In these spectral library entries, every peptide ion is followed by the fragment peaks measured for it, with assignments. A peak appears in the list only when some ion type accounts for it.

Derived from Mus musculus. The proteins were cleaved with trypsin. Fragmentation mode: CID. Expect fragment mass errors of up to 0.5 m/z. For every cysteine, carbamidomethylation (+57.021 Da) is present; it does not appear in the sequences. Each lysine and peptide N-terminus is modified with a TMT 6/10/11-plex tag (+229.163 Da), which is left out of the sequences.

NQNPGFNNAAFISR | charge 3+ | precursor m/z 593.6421
mz 587.9 y 100 label precursor-H2O^3+
mz 645.5 y 43 label y12-H2O^2+
mz 586.3 y 35 label b3
mz 702.8 y 31 label b11^2+
mz 558.4 y 23 label a3 or b8^2+
mz 629.3 y 21 label b10^2+
mz 654.2 y 16 label y12^2+
mz 759.8 y 11 label b12^2+
mz 522.3 y 10 label y4
mz 444.4 y 8 label a2 or b6^2+
mz 664.2 y 6 label y6
mz 447.0 y 6 label y8^2+
mz 375.2 y 5 label y3
mz 892.3 y 4 label y8
mz 262.2 y 4 label y2
Confidence in the match: 99%

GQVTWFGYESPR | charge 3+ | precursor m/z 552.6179
mz 474.9 y 100 label b6^2+
mz 948.2 y 51 label b6
mz 546.8 y 44 label precursor-H2O^3+
mz 708.1 y 35 label y6
mz 487.8 y 30 label y4
mz 584.9 y 23 label b8^2+
mz 521.2 y 21 label y8^2+
mz 649.4 y 19 label b9^2+
mz 359.1 y 18 label y3
mz 428.3 y 18 label y7^2+
mz 503.1 y 16 label b7^2+
mz 801.2 y 16 label b5
mz 949.3 y 12 label b6 M+1
mz 651.1 y 12 label y5
mz 615.2 y 10 label b4
mz 855.2 y 8 label y7
mz 802.2 y 7 label b5 M+1
mz 514.2 y 5 label b3
mz 856.2 y 4 label y7 M+1
Confidence in the match: 99%

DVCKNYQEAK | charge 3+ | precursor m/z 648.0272
mz 642.2 y 100 label precursor-H2O^3+
mz 748.3 y 43 label b8^2+
mz 683.9 y 31 label b7^2+
mz 538.1 y 29 label b5^2+
mz 444.1 y 27 label b2
mz 576.2 y 22 label y3 or a3
mz 749.8 y 21 label y8^2+
mz 619.9 y 21 label b6^2+
mz 447.2 y 19 label y2
mz 704.1 y 16 label y4
mz 783.7 y 16 label b9^2+
mz 376.3 y 14 label y1
mz 670.0 y 13 label y7^2+
mz 799.2 y 12 label y9^2+
mz 345.2 y 11 label b1
mz 445.1 y 6 label b2 M+1
mz 867.2 y 5 label y5
Confidence in the match: 99%

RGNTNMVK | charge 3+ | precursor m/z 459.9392
mz 454.3 y 100 label precursor-H2O^3+
mz 376.3 y 72 label y1
mz 475.4 y 57 label y2
mz 386.9 y 45 label b5^2+
mz 452.4 y 33 label b6^2+
mz 501.9 y 22 label b7^2+
mz 606.3 y 22 label y3
mz 377.2 y 12 label y1 M+1
mz 476.4 y 8 label y2 M+1
mz 329.9 y 6 label b4^2+
mz 279.4 y 6 label b3^2+
mz 720.4 y 6 label y4
mz 772.4 y 5 label b5
mz 607.3 y 5 label y3 M+1
Confidence in the match: 99%